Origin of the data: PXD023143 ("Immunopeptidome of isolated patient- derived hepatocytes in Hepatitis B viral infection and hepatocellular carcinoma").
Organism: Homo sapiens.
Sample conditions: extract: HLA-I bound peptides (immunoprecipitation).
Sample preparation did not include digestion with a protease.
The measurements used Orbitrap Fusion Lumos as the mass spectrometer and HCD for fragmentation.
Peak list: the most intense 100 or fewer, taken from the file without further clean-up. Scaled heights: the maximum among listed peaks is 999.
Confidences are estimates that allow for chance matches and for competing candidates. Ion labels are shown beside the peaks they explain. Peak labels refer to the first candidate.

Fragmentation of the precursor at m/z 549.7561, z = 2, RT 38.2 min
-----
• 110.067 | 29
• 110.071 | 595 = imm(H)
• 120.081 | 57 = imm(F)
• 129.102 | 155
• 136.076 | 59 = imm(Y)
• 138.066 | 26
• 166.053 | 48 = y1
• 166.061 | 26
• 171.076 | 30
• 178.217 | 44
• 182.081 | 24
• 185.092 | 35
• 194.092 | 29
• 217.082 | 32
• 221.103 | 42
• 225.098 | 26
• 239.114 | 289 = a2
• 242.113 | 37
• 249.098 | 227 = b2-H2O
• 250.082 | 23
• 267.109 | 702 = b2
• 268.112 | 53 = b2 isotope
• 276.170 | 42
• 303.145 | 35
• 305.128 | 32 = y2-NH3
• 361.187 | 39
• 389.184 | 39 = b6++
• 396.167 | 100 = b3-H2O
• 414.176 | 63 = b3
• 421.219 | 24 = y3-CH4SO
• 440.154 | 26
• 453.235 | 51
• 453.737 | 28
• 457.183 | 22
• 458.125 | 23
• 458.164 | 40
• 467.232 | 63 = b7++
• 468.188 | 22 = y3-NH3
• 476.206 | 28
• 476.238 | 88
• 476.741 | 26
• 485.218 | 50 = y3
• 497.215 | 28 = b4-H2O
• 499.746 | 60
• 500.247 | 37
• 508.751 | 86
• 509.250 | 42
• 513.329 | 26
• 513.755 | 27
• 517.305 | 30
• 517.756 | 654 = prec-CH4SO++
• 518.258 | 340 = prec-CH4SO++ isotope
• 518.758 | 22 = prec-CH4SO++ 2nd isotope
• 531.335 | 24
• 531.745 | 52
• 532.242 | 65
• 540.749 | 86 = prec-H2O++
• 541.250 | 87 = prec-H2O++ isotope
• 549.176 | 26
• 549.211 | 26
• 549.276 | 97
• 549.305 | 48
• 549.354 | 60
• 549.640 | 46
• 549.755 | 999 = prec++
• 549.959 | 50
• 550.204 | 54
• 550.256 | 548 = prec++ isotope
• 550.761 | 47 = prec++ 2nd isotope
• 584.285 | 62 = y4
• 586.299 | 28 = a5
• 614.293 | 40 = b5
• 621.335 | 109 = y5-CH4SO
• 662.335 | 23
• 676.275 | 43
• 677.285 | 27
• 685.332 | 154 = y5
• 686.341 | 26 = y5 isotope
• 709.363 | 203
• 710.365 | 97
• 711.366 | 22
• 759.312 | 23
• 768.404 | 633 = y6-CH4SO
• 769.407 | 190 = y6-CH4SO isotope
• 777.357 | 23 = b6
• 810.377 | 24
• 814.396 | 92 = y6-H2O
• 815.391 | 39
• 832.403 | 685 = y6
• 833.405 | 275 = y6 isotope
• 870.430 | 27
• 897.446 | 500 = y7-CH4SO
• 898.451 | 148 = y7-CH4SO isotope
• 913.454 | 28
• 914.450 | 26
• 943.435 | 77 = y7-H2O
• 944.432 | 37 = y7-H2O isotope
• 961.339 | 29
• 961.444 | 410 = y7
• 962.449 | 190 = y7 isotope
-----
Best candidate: HEFTVYRM[Oxidation] (99%)
Modified residues: oxidation on M8
Cleavages seen: 7 of 7
Protein match: BOS complex subunit NCLN (NCLN, Q969V3)
Observed mass: 1097.498 Da